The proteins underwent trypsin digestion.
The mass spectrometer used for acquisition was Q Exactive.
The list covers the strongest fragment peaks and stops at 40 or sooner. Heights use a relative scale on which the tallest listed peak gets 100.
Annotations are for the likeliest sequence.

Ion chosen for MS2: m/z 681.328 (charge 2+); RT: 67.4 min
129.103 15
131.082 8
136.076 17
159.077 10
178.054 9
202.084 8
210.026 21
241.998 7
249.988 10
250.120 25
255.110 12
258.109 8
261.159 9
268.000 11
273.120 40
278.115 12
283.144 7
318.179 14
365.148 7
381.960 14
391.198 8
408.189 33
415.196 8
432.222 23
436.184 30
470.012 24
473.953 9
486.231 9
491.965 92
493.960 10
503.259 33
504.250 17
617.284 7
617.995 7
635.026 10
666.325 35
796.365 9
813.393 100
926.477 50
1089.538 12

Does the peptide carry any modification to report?
No, nothing to report.

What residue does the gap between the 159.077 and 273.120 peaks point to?
Spacing 114.043 -> asparagine (N), residue mass 114.043.

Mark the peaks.
261.159 = y2; 318.179 = y3; 432.222 = y4; 503.259 = y5; 666.325 = y6; 813.393 = y7; 926.477 = y8; 1089.538 = y9; 159.077 = b2; 273.120 = b3; 436.184 = b4; 129.103 = y1-H2O; 415.196 = y4-NH3; 486.231 = y5-NH3; 796.365 = y7-NH3; 255.110 = b3-H2O; 131.082 = a2; 408.189 = a4; 202.084 = internal-SN; 250.120 = internal-NY-CO; 278.115 = internal-NY; 365.148 = internal-SNY; 391.198 = internal-NYI; 136.076 = Imm-Y

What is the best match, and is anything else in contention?
ASNYIFYANGNK
Confidence in the match: very strong, 99%
Could also be: none found